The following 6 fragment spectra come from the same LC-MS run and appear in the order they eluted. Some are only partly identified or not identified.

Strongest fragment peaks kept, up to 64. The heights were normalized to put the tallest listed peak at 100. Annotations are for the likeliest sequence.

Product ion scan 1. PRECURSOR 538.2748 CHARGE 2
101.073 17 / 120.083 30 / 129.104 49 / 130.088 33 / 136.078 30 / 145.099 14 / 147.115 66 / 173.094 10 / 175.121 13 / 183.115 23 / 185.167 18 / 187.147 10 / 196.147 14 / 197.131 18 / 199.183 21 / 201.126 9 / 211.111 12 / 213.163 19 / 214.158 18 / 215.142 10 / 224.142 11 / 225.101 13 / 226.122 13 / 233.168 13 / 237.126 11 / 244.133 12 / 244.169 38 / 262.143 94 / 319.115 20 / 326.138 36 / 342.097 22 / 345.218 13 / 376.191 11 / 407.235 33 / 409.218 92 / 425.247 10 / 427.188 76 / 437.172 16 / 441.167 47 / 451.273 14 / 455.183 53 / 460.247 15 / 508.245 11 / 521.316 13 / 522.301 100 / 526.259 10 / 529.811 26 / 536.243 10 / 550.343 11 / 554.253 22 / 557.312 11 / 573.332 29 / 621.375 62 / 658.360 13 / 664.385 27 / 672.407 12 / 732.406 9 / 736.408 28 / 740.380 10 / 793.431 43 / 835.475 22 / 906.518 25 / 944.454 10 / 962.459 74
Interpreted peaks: 522.301 (y4), 262.143 (y2), 409.218 (y3), 427.188 (a4), 962.459 (y8), 147.115 (y1), 621.375 (y5), 455.183 (b4), 129.104 (y1-H2O), 441.167 (N(-nh3)DEV internal), 326.138 (b3), 130.088 (y1-NH3), 120.083 (imm. F), 183.115 (a2), 342.097 (N(-nh3)DE internal), 554.253 (b5), 437.172 (b4-H2O), 244.133 (y2-H2O), 211.111 (b2), 376.191 (LFD internal), 536.243 (b5-H2O), 526.259 (a5), 944.454 (y8-H2O), 732.406 (y6-H2O)
Likeliest peptide: IN(-nh3)DEVLFDK
P(correct): 0.75
Alternative assignments: something else (confidence 0.25)
Observed mass: 1074.535 Da

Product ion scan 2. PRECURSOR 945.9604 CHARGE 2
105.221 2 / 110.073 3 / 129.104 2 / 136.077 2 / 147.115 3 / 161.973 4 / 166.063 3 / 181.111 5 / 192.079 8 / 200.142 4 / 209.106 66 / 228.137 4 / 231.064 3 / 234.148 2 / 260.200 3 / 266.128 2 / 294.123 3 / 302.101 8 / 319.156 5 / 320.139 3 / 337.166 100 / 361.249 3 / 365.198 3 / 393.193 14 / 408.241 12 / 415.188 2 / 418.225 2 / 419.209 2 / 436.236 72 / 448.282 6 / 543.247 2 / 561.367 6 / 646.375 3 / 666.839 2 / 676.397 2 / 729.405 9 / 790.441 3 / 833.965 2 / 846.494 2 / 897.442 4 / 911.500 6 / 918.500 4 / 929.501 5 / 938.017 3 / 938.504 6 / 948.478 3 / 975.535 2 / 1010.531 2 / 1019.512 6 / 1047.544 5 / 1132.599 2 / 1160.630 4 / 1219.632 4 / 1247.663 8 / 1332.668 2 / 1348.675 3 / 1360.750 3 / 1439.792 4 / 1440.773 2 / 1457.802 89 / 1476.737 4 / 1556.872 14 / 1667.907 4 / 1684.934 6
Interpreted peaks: 302.101 (b3), 1019.512 (y9), 448.282 (y4), 1476.737 (y14), 1219.632 (y11), 147.115 (y1), 231.064 (b2), 1348.675 (y12), 948.478 (y8), 234.148 (y2), 1132.599 (y10), 415.188 (b4), 129.104 (y1-H2O), 543.247 (b6)
Likeliest peptide: N(deam)DALGAESIAEENQTLSK
P(correct): 0.90
Alternative assignments: -
Molecular formula: C77H127N21O34; Monoisotopic mass: 1889.8854 Da; Intensity explained: 9%; Observed mass: 1889.906 Da

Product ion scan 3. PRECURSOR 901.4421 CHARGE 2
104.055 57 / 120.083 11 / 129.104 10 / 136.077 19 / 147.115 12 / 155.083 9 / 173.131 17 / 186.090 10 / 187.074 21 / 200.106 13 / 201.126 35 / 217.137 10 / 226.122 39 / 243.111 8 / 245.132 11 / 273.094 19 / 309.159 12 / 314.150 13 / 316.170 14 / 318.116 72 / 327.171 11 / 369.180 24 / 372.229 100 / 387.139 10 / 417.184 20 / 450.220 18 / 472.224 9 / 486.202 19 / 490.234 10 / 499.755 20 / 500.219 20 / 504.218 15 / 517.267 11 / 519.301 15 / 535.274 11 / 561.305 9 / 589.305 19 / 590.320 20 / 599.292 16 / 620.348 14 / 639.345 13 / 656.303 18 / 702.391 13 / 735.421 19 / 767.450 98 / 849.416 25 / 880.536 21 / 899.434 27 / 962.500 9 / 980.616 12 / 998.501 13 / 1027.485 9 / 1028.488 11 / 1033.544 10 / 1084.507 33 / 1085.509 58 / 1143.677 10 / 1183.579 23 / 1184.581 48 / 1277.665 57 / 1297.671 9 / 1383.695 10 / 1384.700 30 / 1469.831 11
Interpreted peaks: 372.229 (y3), 318.116 (b3), 1085.509 (y9 M+1), 104.055 (imm. M), 1184.581 (y10 M+1), 1084.507 (y9), 1384.700 (y12 M+1), 1183.579 (y10), 187.074 (b2), 417.184 (b4), 486.202 (b5-H2O), 136.077 (imm. Y), 599.292 (b6-H2O), 519.301 (y4), 504.218 (b5), 620.348 (y5), 147.115 (y1), 120.083 (imm. F), 1028.488 (y8 M+1), 129.104 (y1-H2O), 1383.695 (y12), 1027.485 (y8)
Likeliest peptide: DAMVSIVGYEDTFPQK isolated at M+2
P(correct): 0.99
Alternative assignments: -
Molecular formula: C80H122N18O27S; Monoisotopic mass: 1798.8448 Da; Intensity explained: 45%; Observed mass: 1800.870 Da (M+2 peak)

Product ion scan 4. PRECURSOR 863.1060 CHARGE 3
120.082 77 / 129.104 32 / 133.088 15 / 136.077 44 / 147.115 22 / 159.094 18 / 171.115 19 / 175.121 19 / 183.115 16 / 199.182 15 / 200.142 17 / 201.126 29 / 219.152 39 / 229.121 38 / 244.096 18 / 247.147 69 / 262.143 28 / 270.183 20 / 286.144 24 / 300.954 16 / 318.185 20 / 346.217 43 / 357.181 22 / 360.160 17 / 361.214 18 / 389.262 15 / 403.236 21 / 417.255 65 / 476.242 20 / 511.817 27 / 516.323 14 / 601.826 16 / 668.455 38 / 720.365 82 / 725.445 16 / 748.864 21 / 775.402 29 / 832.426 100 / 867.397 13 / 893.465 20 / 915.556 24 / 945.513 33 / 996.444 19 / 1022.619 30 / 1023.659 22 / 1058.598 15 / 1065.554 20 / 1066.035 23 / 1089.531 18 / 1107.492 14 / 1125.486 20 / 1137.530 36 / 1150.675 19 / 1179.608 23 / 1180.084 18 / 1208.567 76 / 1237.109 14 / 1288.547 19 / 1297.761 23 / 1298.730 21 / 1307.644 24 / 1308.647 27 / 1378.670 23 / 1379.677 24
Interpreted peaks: 720.365 (y6), 120.082 (imm. F), 136.077 (imm. Y), 229.121 (b2), 129.104 (y1-H2O), 201.126 (a2), 262.143 (y2), 286.144 (b3), 1297.761 (b12), 147.115 (y1), 357.181 (b4), 403.236 (b8-NH3++), 476.242 (y4), 1125.486 (y9), 996.444 (y8), 1150.675 (b11), 1288.547 (y10), 244.096 (DGA internal), 361.214 (y3), 360.160 (PFD internal), 725.445 (b7), 1107.492 (y9-H2O), 867.397 (y7)
Likeliest peptide: LDGAVLRPNITFYEEM(ox)PFDVDK isolated at M+2
P(correct): 0.98
Alternative assignments: -
Molecular formula: C117H177N27O37S; Monoisotopic mass: 2584.2519 Da; Intensity explained: 36%; Observed mass: 2586.296 Da (M+2 peak)

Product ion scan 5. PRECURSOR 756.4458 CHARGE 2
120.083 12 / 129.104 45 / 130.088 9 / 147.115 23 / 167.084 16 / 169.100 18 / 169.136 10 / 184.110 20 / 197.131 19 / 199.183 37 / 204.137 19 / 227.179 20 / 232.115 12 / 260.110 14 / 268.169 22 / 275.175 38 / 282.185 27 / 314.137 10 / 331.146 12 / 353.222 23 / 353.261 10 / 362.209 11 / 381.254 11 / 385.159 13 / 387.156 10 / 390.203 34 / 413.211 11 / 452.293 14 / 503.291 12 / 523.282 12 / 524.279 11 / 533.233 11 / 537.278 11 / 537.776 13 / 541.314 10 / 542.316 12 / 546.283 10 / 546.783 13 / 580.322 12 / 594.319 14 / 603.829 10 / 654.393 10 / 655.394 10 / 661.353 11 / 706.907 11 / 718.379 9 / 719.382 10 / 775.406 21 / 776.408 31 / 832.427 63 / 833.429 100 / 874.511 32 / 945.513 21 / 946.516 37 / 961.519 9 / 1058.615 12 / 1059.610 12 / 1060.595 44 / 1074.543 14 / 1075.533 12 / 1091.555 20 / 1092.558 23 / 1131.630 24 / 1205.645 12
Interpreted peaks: 129.104 (y1-H2O), 1060.595 (y10), 874.511 (y9), 1131.630 (y11), 147.115 (y1), 268.169 (b3), 197.131 (b2), 452.293 (b5), 362.209 (y3), 381.254 (b4), 706.907 (y14++), 353.261 (a4), 169.136 (a2), 130.088 (y1-NH3)
Likeliest peptide: VPALAWGSVGLVNTK
P(correct): 0.99
Alternative assignments: -
Molecular formula: C70H114N18O19; Monoisotopic mass: 1510.8508 Da; Intensity explained: 23%; Observed mass: 1510.877 Da

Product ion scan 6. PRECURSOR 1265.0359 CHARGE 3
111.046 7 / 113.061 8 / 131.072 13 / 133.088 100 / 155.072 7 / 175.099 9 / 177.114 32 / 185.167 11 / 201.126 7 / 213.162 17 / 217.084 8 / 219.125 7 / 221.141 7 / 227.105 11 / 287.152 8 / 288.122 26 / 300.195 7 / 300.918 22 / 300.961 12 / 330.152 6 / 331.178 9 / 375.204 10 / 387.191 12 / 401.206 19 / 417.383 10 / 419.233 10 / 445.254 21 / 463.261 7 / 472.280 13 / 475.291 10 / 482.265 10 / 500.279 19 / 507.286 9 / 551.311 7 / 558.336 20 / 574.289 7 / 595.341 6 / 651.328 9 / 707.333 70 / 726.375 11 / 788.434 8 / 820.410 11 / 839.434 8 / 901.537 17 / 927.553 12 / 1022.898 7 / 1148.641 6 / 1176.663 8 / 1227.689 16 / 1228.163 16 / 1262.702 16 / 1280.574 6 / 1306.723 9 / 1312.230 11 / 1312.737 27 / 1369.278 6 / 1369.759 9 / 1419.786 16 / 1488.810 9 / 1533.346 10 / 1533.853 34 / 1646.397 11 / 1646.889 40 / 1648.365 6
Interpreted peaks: 1646.889 (y30++ M+1), 1533.853 (y28++ M+1), 1312.737 (y24++ M+1), 500.279 (b5), 213.162 (b2), 1419.786 (y12), 1262.702 (y23++), 472.280 (a5), 927.553 (y8), 1312.230 (y24++), 1646.397 (y30++), 726.375 (b7), 185.167 (a2), 1533.346 (y28++), 475.291 (y4), 482.265 (b5-H2O), 1306.723 (y11), 1176.663 (y21++), 300.195 (b3)
Likeliest peptide: VLSEAPEPMTIVATGSYTNIALLIQNHPELISQIK isolated at M+2
P(correct): 0.75
Alternative assignments: VLSEAPEPMTIVATGSYTN(deam)IALLIQNHPELISQIK isolated at M+1 (confidence 0.10)
The extra dalton could be deamidation or an isotope peak.
Observed mass: 3792.086 Da (M+2 peak)

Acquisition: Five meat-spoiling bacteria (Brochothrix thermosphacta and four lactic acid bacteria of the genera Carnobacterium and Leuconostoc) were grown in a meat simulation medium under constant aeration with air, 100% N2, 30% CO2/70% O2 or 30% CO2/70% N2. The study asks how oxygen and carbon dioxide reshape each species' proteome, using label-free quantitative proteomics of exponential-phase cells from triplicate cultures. Sample conditions: material: bacterial cells; medium: meat simulation medium; time: exponential growth phase. The peptides result from digestion with trypsin. Peptides were fragmented with HCD and the spectra were recorded on Q Exactive HF-X.